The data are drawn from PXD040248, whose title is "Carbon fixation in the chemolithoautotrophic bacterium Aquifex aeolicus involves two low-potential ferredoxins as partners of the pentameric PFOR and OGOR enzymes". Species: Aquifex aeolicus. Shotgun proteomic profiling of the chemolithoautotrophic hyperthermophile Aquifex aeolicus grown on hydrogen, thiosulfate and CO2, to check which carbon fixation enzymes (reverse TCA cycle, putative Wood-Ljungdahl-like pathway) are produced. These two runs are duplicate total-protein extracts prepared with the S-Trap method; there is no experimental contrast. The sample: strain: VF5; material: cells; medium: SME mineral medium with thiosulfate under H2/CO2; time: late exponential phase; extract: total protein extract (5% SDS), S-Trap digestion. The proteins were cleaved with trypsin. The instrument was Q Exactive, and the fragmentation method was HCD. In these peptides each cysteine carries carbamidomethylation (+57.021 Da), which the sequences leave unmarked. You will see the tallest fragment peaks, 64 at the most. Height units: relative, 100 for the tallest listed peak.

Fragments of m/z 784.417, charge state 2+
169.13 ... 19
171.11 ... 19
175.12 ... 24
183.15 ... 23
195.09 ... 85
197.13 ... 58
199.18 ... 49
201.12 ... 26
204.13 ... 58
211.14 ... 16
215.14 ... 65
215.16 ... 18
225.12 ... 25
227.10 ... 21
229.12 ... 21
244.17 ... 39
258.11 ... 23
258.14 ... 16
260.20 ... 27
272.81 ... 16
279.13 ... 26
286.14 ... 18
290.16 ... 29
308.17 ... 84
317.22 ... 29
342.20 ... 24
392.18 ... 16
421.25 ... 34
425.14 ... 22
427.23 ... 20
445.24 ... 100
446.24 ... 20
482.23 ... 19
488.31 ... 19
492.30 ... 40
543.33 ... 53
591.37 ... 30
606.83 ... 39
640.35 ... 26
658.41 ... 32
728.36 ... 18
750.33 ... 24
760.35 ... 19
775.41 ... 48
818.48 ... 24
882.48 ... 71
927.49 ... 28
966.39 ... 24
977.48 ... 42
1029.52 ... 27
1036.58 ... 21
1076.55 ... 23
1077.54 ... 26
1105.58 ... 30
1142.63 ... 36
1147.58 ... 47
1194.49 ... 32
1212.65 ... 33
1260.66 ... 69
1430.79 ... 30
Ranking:
1. HGILAVNLMSSPGSGK | very high
Bond coverage: 9 of 15 | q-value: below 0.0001 | From protein: Hydrogenase expression/formation protein B (hypB, O66901) | Position in protein: 59-74 | Neutral mass: 1566.819 Da | Residues whose order the peaks leave open: N7-L8, M9-S11, P12-S14, G15-K16
Interpreted peaks: 445.24 = y5+ | 195.09 = b2+ | 308.17 = b3+ | 1260.66 = y13+ | 204.13 = y2+ | 775.41 = prec-H2O++ | 1147.58 = y12+ | 977.48 = y10+ | 492.30 = b5+ | 421.25 = b4+ | 1430.79 = y15+ | 1105.58 = b11-H2O+ | 591.37 = b6+ | 290.16 = b3-H2O+ | 818.48 = b8+ | 750.33 = y8+ | 1076.55 = y11+ | 427.23 = y5-H2O+ | 171.11 = GI internal